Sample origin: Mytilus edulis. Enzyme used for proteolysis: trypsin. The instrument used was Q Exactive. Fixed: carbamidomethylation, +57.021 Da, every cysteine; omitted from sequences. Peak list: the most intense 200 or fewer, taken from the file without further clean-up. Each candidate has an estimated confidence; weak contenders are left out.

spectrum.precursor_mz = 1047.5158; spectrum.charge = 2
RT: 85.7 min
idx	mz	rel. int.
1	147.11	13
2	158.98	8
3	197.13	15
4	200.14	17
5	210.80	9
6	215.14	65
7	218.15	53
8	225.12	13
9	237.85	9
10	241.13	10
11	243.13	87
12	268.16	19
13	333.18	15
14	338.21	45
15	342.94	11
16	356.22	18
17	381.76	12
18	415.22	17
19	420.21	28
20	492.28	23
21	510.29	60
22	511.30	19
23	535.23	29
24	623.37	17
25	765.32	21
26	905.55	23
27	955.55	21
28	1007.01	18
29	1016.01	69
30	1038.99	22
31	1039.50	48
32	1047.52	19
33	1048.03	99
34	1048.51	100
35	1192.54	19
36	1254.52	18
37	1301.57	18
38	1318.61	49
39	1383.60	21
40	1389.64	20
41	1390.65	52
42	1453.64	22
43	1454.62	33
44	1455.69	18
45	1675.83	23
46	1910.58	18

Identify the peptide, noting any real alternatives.
ELLATIAKDNM(+15.99)ITEDSDAK - 99%

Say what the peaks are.
147.11 -> y1; 200.14 -> y2-H2O; 215.14 -> a2; 218.15 -> y2; 225.12 -> b2-H2O; 243.13 -> b2; 333.18 -> y3; 338.21 -> b3-H2O; 356.22 -> b3; 420.21 -> y4; 510.29 -> b5-H2O; 511.30 -> b5-H2O M+1; 535.23 -> y5; 623.37 -> b6-H2O; 765.32 -> y7; 955.55 -> b9; 1038.99 -> precursor-NH3++; 1039.50 -> precursor-NH3++ M+1; 1047.52 -> precursor++; 1254.52 -> y11; 1318.61 -> y12-CH4SO; 1389.64 -> y13-CH4SO; 1453.64 -> y13

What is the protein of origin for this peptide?
ATP synthase subunit alpha (MEDL_55948, A0A8S3UNN8), residues 520 to 538; number of other genes with the same peptide: 1.

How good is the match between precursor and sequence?
Calculation gives m/z 1047.5172, hence an error of -1.3 ppm.

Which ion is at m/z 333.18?
The peak at m/z 333.18 is the ion y3, which here means the last 3 residues (DAK), charge 1+.

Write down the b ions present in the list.
b2, b3 and b9.